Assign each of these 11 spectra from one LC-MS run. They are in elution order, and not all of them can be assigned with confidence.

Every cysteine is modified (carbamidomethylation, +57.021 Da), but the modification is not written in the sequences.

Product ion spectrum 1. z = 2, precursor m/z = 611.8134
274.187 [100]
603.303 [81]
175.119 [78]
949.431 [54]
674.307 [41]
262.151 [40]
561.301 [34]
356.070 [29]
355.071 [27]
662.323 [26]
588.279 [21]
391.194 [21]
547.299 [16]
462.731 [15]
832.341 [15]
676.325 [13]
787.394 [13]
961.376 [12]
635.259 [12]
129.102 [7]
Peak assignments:
y(1)	175.119
y(2)	274.187
internal-FKD	391.194
b(4)	547.299
y(5)	561.301
parent-NH3(2+)	603.303
b(5)	662.323
y(6)	676.325
b(8)	949.431
Peptide: RFKDDASEVR
Conf.: fairly high
Backbone bonds with an ion: 4 of 9 | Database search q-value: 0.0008 | Observed mass: 1221.612 Da

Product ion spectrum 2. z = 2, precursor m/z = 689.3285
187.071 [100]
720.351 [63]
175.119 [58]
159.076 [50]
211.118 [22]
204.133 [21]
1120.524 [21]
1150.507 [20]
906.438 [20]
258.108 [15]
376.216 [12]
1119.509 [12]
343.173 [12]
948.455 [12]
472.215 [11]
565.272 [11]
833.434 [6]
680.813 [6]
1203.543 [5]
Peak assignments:
y(1)	175.119
b(2)-NH3	211.118
b(3)	343.173
b(4)	472.215
y(5)	565.272
parent-NH3(2+)	680.813
y(9)	906.438
y(11)	1150.507
b(12)	1203.543
Peptide: ARDEGGQVFGGER
Conf.: fairly high
Backbone bonds with an ion: 5 of 12 | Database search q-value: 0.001 | Observed mass: 1376.642 Da
Probably mixed in: DAAGNDITNETAGK (2+, m/z 688.82): b(2) 187.071, y(2) 204.133, b(3) 258.108, y(4) 376.216, y(7) 720.351, y(8) 833.434

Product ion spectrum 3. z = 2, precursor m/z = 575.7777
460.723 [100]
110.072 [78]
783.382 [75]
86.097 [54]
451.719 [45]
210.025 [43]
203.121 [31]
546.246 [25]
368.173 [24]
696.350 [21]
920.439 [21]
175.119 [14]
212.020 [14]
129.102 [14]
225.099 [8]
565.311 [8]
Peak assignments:
imm H	110.072
y(1)	175.119
a(2)	203.121
internal-HS	225.099
b(3)	368.173
y(8)-H2O(2+)	451.719
y(8)(2+)	460.723
y(5)	565.311
y(6)	696.350
y(7)	783.382
y(8)	920.439
Peptide: MVHSMTAFAR
Conf.: high
Backbone bonds with an ion: 5 of 9 | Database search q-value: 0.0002 | Observed mass: 1149.541 Da

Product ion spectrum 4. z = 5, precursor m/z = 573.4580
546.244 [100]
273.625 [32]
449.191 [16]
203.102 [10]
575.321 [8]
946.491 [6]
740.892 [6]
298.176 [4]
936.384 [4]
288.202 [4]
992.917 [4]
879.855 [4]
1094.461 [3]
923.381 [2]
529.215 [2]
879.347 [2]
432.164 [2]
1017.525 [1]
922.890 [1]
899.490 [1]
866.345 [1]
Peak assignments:
b(2)	203.102
y(4)(2+)	273.625
b(3)-H2O	298.176
y(3)-NH3	432.164
y(3)	449.191
y(4)-NH3	529.215
y(4)	546.244
b(17)(2+)	922.890
b(21)-NH3(2+)	1094.461
Peptide: TTLNGEGLQHEDGHSHMMAGTIPNCR
Conf.: low
Observed mass: 2862.254 Da

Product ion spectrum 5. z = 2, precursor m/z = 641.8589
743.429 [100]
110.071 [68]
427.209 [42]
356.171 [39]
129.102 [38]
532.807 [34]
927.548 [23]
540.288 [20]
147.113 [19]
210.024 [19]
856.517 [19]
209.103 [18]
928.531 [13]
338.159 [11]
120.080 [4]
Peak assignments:
imm H	110.071
imm F	120.080
y(1)-H2O	129.102
y(1)	147.113
internal-HA	209.103
b(3)-H2O	338.159
b(3)	356.171
b(4)	427.209
y(10)(2+)	532.807
b(5)	540.288
y(7)	743.429
y(8)	856.517
y(9)	927.548
Peptide: AFHALPPLTTSK
Conf.: fairly high
Backbone bonds with an ion: 5 of 11 | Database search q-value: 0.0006 | Observed mass: 1281.703 Da

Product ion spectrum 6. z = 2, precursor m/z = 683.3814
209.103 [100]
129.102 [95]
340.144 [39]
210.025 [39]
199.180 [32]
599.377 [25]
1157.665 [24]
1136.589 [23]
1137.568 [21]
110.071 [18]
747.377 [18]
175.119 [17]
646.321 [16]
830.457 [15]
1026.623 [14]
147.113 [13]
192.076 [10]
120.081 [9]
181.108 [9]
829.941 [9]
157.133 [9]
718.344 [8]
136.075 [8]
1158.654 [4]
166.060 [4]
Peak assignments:
imm H	110.071
y(1)-H2O	129.102
y(1)	147.113
a(2)	181.108
b(2)	209.103
b(3)	340.144
y(5)	599.377
y(10)	1026.623
y(11)	1157.665
Peptide: AHMATLAAPLIEK
Conf.: fairly high
Backbone bonds with an ion: 4 of 12 | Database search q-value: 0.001 | Observed mass: 1364.748 Da

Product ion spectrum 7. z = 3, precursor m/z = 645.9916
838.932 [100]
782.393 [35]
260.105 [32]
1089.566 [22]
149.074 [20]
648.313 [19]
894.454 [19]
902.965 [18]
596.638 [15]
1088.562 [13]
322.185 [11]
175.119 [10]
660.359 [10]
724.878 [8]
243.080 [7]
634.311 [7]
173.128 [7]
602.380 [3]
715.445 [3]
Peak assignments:
y(1)	175.119
b(2)-NH3	243.080
b(2)	260.105
y(2)	322.185
y(10)(2+)	660.359
y(11)(2+)	724.878
y(12)(2+)	782.393
y(13)(2+)	838.932
y(14)-NH3(2+)	894.454
y(14)(2+)	902.965
Peptide: MQLDEIRKDLNEEFR
Conf.: high
Backbone bonds with an ion: 7 of 14 | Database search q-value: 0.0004 | Observed mass: 1934.953 Da

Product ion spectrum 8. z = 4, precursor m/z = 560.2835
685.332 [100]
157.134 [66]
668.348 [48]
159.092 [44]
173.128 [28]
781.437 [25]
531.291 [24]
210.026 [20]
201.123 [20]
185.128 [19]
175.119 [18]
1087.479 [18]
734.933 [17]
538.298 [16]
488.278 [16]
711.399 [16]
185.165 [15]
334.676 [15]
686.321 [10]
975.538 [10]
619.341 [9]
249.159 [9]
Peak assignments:
a(2)	157.134
imm W	159.092
y(1)	175.119
b(2)	185.128
y(5)(2+)	334.676
y(4)	531.291
y(5)	668.348
y(17)(3+)	685.332
y(6)	781.437
Peptide: ALADRLAEACAEWLHEQVR
Conf.: fairly high
Backbone bonds with an ion: 5 of 18 | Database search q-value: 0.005 | Observed mass: 2237.105 Da

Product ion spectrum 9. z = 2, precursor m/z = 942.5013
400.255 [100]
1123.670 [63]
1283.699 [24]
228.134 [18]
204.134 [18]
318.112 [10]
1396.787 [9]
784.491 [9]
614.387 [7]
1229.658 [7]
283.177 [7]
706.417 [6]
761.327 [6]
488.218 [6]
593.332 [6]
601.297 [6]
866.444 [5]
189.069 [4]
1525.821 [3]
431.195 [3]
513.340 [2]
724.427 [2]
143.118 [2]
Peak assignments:
a(2)	143.118
internal-GM	189.069
y(2)	204.134
b(3)	228.134
internal-GME	318.112
y(4)	400.255
internal-GMEL	431.195
b(5)	488.218
y(5)	513.340
b(6)	601.297
y(6)	614.387
b(7)	761.327
y(8)	784.491
y(11)	1123.670
y(12)	1283.699
y(13)	1396.787
y(14)	1525.821
Peptide: AVGMELCPELGITIPVGK
Conf.: low
Runners-up: AVGMELCPELGLTIPVGK, low
Observed mass: 1882.988 Da

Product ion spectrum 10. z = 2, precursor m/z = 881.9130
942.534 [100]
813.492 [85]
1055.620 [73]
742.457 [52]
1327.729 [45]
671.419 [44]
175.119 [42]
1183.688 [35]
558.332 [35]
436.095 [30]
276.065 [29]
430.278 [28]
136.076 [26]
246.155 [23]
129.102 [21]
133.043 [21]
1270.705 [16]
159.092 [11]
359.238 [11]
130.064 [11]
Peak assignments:
a(1)	133.043
y(1)	175.119
y(2)	246.155
b(2)	276.065
y(3)	359.238
y(4)	430.278
b(3)	436.095
y(5)	558.332
y(6)	671.419
y(7)	742.457
y(8)	813.492
y(9)	942.534
y(10)	1055.620
y(11)	1183.688
y(12)	1270.705
y(13)	1327.729
Peptide: CDCGSQLEAALQAIAR
Conf.: high
Backbone bonds with an ion: 14 of 15 | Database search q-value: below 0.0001 | Observed mass: 1761.811 Da

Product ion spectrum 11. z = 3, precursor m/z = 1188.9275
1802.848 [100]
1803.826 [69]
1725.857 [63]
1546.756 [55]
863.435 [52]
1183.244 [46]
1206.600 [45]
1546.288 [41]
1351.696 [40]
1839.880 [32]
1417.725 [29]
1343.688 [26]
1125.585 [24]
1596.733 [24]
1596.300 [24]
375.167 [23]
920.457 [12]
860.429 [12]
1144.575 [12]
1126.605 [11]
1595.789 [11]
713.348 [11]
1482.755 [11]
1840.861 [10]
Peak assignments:
b(3)	375.167
y(14)-NH3(2+)	713.348
y(8)	860.429
b(15)(2+)	863.435
b(16)(2+)	920.457
y(11)	1144.575
parent-NH3(3+)	1183.244
y(13)	1343.688
y(26)(2+)	1351.696
y(15)-NH3	1482.755
y(29)(2+)	1546.288
y(30)(2+)	1595.789
y(30)(2+) isotope	1596.300
b(15)	1725.857
b(16)	1839.880
Peptide: DKMVEEMGLELITHVNPEGVAQGINPFTHGSSK
Conf.: fairly high
Backbone bonds with an ion: 8 of 32 | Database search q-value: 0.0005 | Observed mass: 3563.761 Da

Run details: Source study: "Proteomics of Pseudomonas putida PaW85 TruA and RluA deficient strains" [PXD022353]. This sample is of Pseudomonas putida KT2440 origin. Sample conditions: strain: PaW85 (KT2440 isogenic); material: whole cells; genotype: rluA deletion; medium: M9 glucose + casamino acids; time: mid-log phase. The digesting enzyme was trypsin. Which instrument? LTQ Orbitrap XL.